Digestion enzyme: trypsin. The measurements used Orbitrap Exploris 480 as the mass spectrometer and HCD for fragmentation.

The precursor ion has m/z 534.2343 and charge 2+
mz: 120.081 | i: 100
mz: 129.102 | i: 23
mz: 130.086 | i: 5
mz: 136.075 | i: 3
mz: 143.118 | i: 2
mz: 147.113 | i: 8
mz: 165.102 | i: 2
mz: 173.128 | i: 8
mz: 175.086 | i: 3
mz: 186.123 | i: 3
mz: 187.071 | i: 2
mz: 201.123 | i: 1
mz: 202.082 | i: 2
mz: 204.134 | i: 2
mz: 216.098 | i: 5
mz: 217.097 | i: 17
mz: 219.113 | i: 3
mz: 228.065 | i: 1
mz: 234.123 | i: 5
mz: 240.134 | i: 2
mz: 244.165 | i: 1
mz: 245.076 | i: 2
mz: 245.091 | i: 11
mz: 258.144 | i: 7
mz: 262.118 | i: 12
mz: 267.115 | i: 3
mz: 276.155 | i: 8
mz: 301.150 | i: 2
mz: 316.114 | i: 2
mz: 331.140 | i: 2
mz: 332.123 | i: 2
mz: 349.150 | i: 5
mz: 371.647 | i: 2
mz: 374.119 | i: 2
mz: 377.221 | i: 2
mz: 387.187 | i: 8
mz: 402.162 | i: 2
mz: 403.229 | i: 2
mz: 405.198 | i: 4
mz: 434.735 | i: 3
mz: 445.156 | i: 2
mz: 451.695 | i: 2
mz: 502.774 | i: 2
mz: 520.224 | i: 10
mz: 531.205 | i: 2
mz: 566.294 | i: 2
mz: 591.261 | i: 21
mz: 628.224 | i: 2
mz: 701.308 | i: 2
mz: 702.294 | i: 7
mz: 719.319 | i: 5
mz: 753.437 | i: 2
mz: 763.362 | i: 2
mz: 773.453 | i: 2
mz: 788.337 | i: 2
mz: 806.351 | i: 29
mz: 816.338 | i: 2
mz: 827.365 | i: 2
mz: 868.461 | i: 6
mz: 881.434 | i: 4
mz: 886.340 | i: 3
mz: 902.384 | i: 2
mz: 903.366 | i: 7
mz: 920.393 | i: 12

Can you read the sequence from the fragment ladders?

The precursor's neutral mass is 1066.454 Da, given m/z 534.2343 and charge 2+.

y fragments, read from the C-terminus, starting with one water and one proton (19.018):
y1 147.113: +128.095 = K
y2 276.155: +129.042 = E
y3 405.198: +129.043 = E
y4 520.224: +115.026 = D
y5 591.261: +71.037 = A
y6 719.319: +128.058 = Q
y7 806.351: +87.032 = S
y8 920.393: +114.042 = N
Subtracting the last y ion from MH+: 147.07 = F

b series, N-terminal residue first, counted from a proton (1.007):
b2 262.118: +261.111 = tentatively F + N, order unknown
b3 349.150: +87.032 = S

Spectrum assigned to FNSQADEEK (calc. 1066.457 Da).

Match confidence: 99%
Ion assignments:
- imm. F, 120.08
- y1-H2O+, 129.10
- y1-NH3+, 130.09
- y1+, 147.11
- internal-AD, 187.07
- internal-NS, 202.08
- internal-SQ, 216.10
- a2+, 234.12
- internal-DE, 245.08
- b2-NH3+, 245.09
- y2-H2O+, 258.14
- b2+, 262.12
- y2+, 276.16
- internal-ADE, 316.11
- b3-H2O+, 331.14
- b3-NH3+, 332.12
- b3+, 349.15
- internal-DEE, 374.12
- y3-H2O+, 387.19
- internal-SQAD, 402.16
- y3+, 405.20
- internal-ADEE, 445.16
- y8-H2O++, 451.70
- y4+, 520.22
- y5+, 591.26
- y6-H2O+, 701.31
- y6-NH3+, 702.29
- y6+, 719.32
- y7-H2O+, 788.34
- y7+, 806.35
- y8-H2O+, 902.38
- y8-NH3+, 903.37
- y8+, 920.39
Apparently also in the isolation window: GKDSLYAQGK (2+), giving b2+ 186.12, y2+ 204.13, b3+ 301.15, y4+ 403.23, y5+ 566.29, y8+ 881.43